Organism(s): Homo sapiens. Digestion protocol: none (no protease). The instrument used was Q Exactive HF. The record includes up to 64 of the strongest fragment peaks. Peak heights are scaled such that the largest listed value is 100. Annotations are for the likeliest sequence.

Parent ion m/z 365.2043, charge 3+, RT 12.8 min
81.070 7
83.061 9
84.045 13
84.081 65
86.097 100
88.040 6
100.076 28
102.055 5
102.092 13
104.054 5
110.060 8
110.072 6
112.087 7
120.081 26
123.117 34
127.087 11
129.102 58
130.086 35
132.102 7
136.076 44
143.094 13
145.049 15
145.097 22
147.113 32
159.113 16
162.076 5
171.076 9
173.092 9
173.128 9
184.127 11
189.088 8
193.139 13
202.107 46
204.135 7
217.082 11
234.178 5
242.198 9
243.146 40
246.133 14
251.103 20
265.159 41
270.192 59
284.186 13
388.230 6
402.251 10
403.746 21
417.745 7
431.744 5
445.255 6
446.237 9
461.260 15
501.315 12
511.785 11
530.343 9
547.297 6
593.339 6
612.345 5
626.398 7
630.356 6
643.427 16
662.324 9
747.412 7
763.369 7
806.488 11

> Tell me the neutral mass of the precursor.
From (m/z − 1.00728) × 3 we get 1092.591 Da.

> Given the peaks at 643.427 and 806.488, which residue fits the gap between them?
Here the gap is 163.061, a match for tyrosine (Y) with its residue mass of 163.063.

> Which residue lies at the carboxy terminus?
K, lysine.

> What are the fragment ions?
84.081  imm. K-17
86.097  imm. L/I
88.040  imm. D
112.087  imm. R-17
129.102  y1-18
130.086  y1-17
136.076  imm. Y
145.097  a2
147.113  y1
173.092  b2
403.746  y6^2
461.260  y7^2
511.785  y8^2
530.343  y4
547.297  internal-YLRN
626.398  y5-17
643.427  y5
806.488  y6

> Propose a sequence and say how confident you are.
- ATDYLRNLK (99%)

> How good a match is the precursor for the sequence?
By calculation the m/z is 365.2049, which means an error of -1.5 ppm.

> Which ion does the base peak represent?
m/z 86.097 is identified as imm. L/I, representing the immonium ion of leucine or isoleucine.

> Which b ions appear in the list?
b2.

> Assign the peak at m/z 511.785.
Ion y8^2 is the peak at m/z 511.785: the last 8 residues (TDYLRNLK), charge 2+.